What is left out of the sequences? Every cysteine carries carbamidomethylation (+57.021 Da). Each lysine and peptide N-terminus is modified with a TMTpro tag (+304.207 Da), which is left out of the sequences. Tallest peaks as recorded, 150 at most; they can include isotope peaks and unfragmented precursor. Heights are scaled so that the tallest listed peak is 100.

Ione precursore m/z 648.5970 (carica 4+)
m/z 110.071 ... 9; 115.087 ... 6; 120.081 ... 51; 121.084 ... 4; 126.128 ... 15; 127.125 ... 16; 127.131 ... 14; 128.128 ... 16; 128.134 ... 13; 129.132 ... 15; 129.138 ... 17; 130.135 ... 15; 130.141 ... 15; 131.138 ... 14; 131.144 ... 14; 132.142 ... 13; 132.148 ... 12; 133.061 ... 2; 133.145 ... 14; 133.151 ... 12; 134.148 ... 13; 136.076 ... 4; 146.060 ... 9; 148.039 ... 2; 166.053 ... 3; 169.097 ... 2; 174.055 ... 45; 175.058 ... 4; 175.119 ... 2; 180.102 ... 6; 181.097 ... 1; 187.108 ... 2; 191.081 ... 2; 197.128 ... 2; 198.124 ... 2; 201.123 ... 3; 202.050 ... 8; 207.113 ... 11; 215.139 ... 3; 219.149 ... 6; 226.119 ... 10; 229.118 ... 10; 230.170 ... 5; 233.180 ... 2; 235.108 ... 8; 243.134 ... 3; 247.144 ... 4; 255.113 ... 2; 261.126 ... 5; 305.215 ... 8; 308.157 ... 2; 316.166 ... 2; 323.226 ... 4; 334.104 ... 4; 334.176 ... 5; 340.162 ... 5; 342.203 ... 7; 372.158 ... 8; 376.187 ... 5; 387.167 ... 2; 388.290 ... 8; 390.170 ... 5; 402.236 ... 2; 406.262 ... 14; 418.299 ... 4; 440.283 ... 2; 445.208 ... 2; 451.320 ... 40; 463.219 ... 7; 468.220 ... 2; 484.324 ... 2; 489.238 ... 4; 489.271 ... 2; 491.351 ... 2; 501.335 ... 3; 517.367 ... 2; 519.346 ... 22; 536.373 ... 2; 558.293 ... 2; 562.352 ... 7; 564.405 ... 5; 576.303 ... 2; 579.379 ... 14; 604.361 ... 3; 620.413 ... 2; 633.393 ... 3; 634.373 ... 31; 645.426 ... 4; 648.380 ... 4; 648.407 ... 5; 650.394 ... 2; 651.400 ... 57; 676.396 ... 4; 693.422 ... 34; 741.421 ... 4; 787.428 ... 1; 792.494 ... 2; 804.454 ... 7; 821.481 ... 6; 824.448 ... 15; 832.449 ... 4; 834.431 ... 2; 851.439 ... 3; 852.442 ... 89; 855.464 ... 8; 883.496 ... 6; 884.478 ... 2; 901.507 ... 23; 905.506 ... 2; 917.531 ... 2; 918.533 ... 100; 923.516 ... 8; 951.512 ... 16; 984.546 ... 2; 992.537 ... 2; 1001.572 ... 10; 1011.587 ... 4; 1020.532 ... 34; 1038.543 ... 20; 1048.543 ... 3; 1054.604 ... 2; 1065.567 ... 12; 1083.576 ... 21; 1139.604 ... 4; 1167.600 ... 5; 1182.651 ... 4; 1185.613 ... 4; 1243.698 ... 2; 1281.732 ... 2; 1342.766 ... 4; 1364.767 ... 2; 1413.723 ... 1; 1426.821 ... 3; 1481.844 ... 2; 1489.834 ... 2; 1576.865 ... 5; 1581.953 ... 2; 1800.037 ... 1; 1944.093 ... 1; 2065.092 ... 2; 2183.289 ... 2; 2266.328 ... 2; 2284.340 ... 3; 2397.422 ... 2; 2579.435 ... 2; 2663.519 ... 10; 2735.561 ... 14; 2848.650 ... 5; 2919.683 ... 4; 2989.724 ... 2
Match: TIDW[+31.9898]VSFVEIM[+15.9949]PQNQK
Estimated confidence: fairly high
Molecular formula: C104[13C]14H185N23[15N]4O35S | Precursor mass error: -0.4 ppm | Explained intensity: 72% | Cleavages seen: 14 of 15 | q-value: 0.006 | Neutral mass: 2590.359 Da | Residues the ladder does not order: V8-E9
Ions assigned:
y_1 451.32
y_2 579.38
y_3 693.42
y_4 821.48
y_5 918.53
y_6 1065.57
b_1 406.26
b_2 519.35
b_3 634.37
b_4 852.44
b_5 951.51
b_6 1038.54
b_7 1185.61
b_9 1413.72
y_2-17 562.35
y_3-17 676.40
y_4-17 804.45
y_5-17 901.51
y_6-64 1001.57
y_6-17 1048.54
y_8-64 1243.70
y_9-64 1342.77
y_10-64 1489.83
y_11-64 1576.87
b_2-18 501.34
b_4-18 834.43
b_6-18 1020.53
b_7-18 1167.60
a_2 491.35
a_4 824.45
a_5 923.52
int VS-18 169.10
int VS 187.11
int PQ-28 198.12
int ID-28 201.12
int SF-28 207.11
int EI-28 215.14
int FV-28 219.15
int PQ 226.12
int ID 229.12
int SF 235.11
int EI 243.13
int FV 247.14
int IM[+15.9949] 261.13
int VSF-18 316.17
int DW[+31.9898] 334.10
int VSF 334.18
int PQN 340.16
int VEI 342.20
int EIM[+15.9949]-18 372.16
int FVE 376.19
int EIM[+15.9949] 390.17
int SFVE 463.22
int PQNQ 468.22
int VEIM[+15.9949] 489.24
int FVEI 489.27
imm. F 120.08
tag ion 305.22
tag reporter 126.13
tag reporter 127.13
tag reporter 127.13
tag reporter 128.13
tag reporter 128.13
tag reporter 129.13
tag reporter 129.14
tag reporter 130.14
tag reporter 130.14
tag reporter 131.14
tag reporter 131.14
tag reporter 132.14
tag reporter 132.15
tag reporter 133.15
tag reporter 133.15
tag reporter 134.15
imm. F iso1 121.08

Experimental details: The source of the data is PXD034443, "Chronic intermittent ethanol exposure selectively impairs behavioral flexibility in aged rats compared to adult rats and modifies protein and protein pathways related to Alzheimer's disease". Sample origin: Rattus norvegicus. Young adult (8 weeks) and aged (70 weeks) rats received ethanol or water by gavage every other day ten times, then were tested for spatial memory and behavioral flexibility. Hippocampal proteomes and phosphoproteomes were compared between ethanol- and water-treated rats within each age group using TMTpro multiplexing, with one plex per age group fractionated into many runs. Conditions of this sample: material: hippocampus; time: young adult (8 weeks old at start); tmt mix: ethanol gavage and water gavage rats; fraction: 13. Digestion protease: trypsin. The mass spectrometer used for acquisition was Q Exactive HF.